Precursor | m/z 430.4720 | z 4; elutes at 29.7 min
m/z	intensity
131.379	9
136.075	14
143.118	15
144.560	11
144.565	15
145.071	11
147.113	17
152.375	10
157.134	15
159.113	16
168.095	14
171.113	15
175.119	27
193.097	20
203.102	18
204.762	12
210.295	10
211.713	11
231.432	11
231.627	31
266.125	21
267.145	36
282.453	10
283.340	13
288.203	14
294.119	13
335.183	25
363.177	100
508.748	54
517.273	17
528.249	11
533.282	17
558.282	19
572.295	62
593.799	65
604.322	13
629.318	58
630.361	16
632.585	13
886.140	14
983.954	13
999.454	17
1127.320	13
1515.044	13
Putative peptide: PGAHVAAVGAC[Carbamidomethyl]RPNWR
Posterior probability: 90%
Competing matches: none
Chemical formula: C74H115N27O19S | Matched intensity: 61% | Measured neutral mass: 1717.859 Da
Ions assigned: VA-CO internal at 143.118, VA internal at 171.113, y1 at 175.119, b5²⁺ at 231.627, GAH internal at 266.125, b6²⁺ at 267.145, a4 at 335.183, b4 at 363.177, y8²⁺ at 508.748, b6 at 533.282, y9²⁺ at 558.282, y4 at 572.295, y10²⁺ at 593.799, b7 at 604.322, y11²⁺ at 629.318, y8-NH3 at 999.454

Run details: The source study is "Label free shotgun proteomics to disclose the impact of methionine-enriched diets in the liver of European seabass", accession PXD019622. The sample analysed here came from Dicentrarchus labrax. Recorded for this sample: material: liver; time: 85 days of feeding. Protease used: trypsin. Measured on Q Exactive.